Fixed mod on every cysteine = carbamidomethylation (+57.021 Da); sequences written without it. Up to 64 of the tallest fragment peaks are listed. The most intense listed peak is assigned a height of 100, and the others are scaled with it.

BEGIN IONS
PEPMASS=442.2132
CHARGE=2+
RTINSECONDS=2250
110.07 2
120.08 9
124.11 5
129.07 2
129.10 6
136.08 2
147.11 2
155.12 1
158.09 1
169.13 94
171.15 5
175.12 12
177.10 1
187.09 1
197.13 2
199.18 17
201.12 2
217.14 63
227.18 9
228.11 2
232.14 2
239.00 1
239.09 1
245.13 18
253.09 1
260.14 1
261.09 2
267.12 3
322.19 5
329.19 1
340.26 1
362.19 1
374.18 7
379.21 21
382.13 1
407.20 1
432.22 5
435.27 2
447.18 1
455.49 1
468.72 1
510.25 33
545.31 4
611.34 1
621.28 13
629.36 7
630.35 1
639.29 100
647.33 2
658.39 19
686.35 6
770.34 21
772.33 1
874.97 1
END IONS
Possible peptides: {"LMEMGFR": 0.99}
Matched intensity: 58% | Cleavages seen: 6 of 6 | Source protein: Mediator of RNA polymerase II transcription subunit 18 (MED18, Q9BUE0) | Residues: 118-124 | Measured neutral mass: 882.412 Da | Order not shown by the fragments: none
Labelled peaks: 639.29 is y5, 217.14 is a2, 510.25 is y4, 770.34 is y6, 379.21 is y3, 245.13 is b2, 621.28 is y5-18, 175.12 is y1, 120.08 is Imm-F, 374.18 is b3, 322.19 is y2, 261.09 is internal-ME, 158.09 is y1-17, 362.19 is y3-17

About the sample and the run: Species: Homo sapiens. Peptide fragmentation: HCD.